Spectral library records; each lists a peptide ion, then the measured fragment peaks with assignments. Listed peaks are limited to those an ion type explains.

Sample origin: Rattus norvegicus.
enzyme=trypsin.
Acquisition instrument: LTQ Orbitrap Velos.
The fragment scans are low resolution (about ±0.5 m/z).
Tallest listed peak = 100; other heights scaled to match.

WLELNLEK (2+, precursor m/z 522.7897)
(272.24 : 35) [a2]
(276.18 : 4) [y2]
(283.20 : 10) [b2-NH3]
(300.20 : 24) [b2]
(412.19 : 12) [b3-NH3]
(429.31 : 8) [b3]
(503.33 : 15) [y4]
(504.40 : 6) [y4 isotope]
(616.41 : 25) [y5]
(617.45 : 8) [y5 isotope]
(745.45 : 100) [y6]
(746.43 : 32) [y6 isotope]
(858.52 : 11) [y7]
(859.56 : 4) [y7 isotope]
(881.53 : 6) [b7-NH3]
Estimated probability: 99%

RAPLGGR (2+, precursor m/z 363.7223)
(157.13 : 19) [y1-H2O]
(174.99 : 66) [y1]
(211.12 : 16) [b2-NH3]
(228.06 : 16) [b2]
(250.05 : 21) [y5²⁺]
(272.10 : 17) [y3-NH3]
(354.44 : 100) [p-H2O²⁺]
(438.28 : 24) [b4]
(495.24 : 16) [b5]
(499.30 : 59) [y5]
(500.34 : 20) [y5 isotope]
(552.36 : 33) [b6]
(570.29 : 67) [y6]
Estimated probability: 99%

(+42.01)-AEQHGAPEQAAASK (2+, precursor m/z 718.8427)
(376.29 : 9) [y4]
(429.22 : 13) [y5-H2O]
(447.31 : 9) [y5]
(480.16 : 9) [a4]
(508.19 : 43) [b4]
(531.36 : 15) [b10²⁺]
(533.71 : 31) [y11²⁺]
(565.30 : 22) [b5]
(575.32 : 9) [y6]
(636.24 : 91) [b6]
(637.27 : 29) [b6 isotope]
(710.06 : 70) [p-H2O²⁺]
(801.40 : 91) [y8]
(802.44 : 31) [y8 isotope]
(862.38 : 13) [b8]
(872.44 : 23) [y9]
(873.37 : 10) [y9 isotope]
(929.47 : 100) [y10]
(930.49 : 42) [y10 isotope]
(1061.48 : 10) [b10]
(1066.56 : 22) [y11]
(1067.55 : 11) [y11 isotope]
(1132.60 : 10) [b11]
Estimated probability: 99%